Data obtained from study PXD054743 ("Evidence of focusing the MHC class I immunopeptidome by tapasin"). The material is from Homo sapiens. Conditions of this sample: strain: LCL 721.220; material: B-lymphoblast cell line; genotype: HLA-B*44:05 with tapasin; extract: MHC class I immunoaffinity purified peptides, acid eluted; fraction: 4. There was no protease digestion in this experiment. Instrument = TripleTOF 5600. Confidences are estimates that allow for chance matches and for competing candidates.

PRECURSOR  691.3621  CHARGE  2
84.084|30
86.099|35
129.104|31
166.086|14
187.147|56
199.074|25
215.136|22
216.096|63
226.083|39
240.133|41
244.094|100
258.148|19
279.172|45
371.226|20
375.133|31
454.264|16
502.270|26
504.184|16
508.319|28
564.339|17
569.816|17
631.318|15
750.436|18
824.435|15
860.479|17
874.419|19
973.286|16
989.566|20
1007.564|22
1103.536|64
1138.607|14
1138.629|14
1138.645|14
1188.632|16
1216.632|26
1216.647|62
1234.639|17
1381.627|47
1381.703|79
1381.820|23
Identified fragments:
166.086  y1
279.172  y2
508.319  y4
750.436  y6
1007.564  y8
1138.607  y9
569.816  y9++
244.094  b2
375.133  b3
504.184  b4
1103.536  b9
1216.632  b10
989.566  y8-H2O
226.083  b2-H2O
216.096  a2
1188.632  a10
1381.703  parent
502.270  int(MEKL)
86.099  L/I immonium
Call: NEMEKLEKTLF
How sure: secure
Elemental formula: C61H100N14O20S
Monoisotopic mass: 1380.6959 Da
Backbone bonds with an ion: 7 of 10
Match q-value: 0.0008
Observed mass: 1380.710 Da
Order not shown by the fragments: N1-E2, L6-E7, K8-T9